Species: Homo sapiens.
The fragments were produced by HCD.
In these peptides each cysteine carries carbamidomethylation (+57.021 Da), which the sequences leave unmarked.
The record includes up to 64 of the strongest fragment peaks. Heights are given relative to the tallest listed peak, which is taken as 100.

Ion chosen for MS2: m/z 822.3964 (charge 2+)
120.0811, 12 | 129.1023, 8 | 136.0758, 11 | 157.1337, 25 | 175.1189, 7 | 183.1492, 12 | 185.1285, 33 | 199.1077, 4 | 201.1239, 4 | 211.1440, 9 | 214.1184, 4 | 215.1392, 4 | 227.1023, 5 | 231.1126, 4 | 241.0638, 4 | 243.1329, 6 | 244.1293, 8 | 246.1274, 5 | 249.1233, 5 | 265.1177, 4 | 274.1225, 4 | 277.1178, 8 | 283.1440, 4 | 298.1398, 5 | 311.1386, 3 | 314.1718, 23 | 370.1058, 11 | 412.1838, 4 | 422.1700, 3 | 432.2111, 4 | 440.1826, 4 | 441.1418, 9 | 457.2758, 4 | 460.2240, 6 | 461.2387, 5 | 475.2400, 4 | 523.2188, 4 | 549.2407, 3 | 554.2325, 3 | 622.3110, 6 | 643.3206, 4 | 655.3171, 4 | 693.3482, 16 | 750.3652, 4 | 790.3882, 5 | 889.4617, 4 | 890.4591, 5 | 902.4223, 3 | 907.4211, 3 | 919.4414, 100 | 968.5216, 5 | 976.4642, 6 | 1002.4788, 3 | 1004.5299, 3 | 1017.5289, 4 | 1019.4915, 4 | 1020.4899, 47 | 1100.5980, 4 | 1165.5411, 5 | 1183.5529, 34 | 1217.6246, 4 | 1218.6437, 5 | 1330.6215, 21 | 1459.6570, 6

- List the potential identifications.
  ALEFYTPEAFNWR (0.99)

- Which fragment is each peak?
  120.0811 [imm. F]; 136.0758 [imm. Y]; 157.1337 [a2]; 175.1189 [y1]; 185.1285 [b2]; 199.1077 [internal-TP]; 215.1392 [internal-LE-CO]; 227.1023 [internal-PE]; 243.1329 [internal-LE]; 249.1233 [internal-EF-CO]; 265.1177 [internal-YT]; 277.1178 [internal-EF]; 283.1440 [internal-FY-CO]; 298.1398 [internal-PEA]; 311.1386 [internal-FY]; 314.1718 [b3]; 412.1838 [internal-FYT]; 422.1700 [internal-EFY-H2O]; 440.1826 [internal-EFY]; 460.2240 [y7 2+]; 461.2387 [b4]; 475.2400 [y3]; 622.3110 [y4]; 693.3482 [y5]; 902.4223 [y7-NH3]; 919.4414 [y7]; 1002.4788 [y8-H2O]; 1020.4899 [y8]; 1165.5411 [y9-H2O]; 1183.5529 [y9]; 1330.6215 [y10]; 1459.6570 [y11]

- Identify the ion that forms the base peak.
  The peak at m/z 919.4414 is assigned to y7, which represents the last 7 residues (PEAFNWR), charge 1+.